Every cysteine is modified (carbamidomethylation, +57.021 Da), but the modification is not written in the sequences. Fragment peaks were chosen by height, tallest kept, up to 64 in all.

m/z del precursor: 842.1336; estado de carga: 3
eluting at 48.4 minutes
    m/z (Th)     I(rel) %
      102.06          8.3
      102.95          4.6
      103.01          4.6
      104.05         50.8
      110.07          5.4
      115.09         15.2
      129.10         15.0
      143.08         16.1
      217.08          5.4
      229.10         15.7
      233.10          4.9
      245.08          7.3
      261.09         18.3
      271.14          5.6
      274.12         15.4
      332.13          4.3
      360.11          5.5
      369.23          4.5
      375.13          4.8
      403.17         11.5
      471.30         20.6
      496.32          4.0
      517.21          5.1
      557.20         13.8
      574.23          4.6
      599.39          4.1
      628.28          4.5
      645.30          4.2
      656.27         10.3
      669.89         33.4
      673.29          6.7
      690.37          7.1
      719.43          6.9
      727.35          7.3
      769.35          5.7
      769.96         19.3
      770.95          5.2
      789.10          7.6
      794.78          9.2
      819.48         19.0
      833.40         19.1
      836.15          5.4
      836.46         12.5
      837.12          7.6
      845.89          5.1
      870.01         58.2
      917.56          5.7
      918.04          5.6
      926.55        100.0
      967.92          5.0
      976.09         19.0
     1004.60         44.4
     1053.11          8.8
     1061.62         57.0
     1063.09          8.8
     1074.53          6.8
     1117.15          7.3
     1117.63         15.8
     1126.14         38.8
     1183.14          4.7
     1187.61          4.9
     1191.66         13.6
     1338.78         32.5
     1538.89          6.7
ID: AAMENGVLTVTVPKEEQKKPQVK - high
Calculated mass: 2523.3731 Da | Share of listed intensity explained: 81% | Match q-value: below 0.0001 | Neutral mass: 2523.379 Da | Order taken from the database: P13-K18, P20-K23
Labelled peaks: y16^2+ = 926.55; y15^2+ = 870.01; y19^2+ = 1061.62; imm(M) = 104.05; y18^2+ = 1004.60; y20^2+ = 1126.14; y11^2+ = 669.89; y11 = 1338.78; y4 = 471.30; y13^2+ = 769.96; y17^2+ = 976.09; y14^2+ = 819.48; ME internal = 261.09; b2 = 143.08; y20-NH3^2+ = 1117.63; b3 = 274.12; a2 = 115.09; y1-H2O = 129.10; b6-NH3 = 557.20; y21^2+ = 1191.66; p-NH3^3+ = 836.46; b4 = 403.17; b7-NH3 = 656.27; y21^3+ = 794.78; y19-NH3^2+ = 1053.11; imm(E) = 102.06; y12^2+ = 719.43; y13 = 1538.89; b7 = 673.29; y16-NH3^2+ = 918.04; NGV internal = 271.14; b5 = 517.21; ME-CO internal = 233.10; MEN internal = 375.13; y21-NH3^2+ = 1183.14; b6 = 574.23; AME internal = 332.13; a7 = 645.30; y5 = 599.39

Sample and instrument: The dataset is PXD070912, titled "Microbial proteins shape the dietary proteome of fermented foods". Recorded for this sample: material: tempeh; extract: SDS lysate, S-Trap tryptic peptides. For digestion, trypsin was used. Acquired on Orbitrap Exploris 480 with HCD.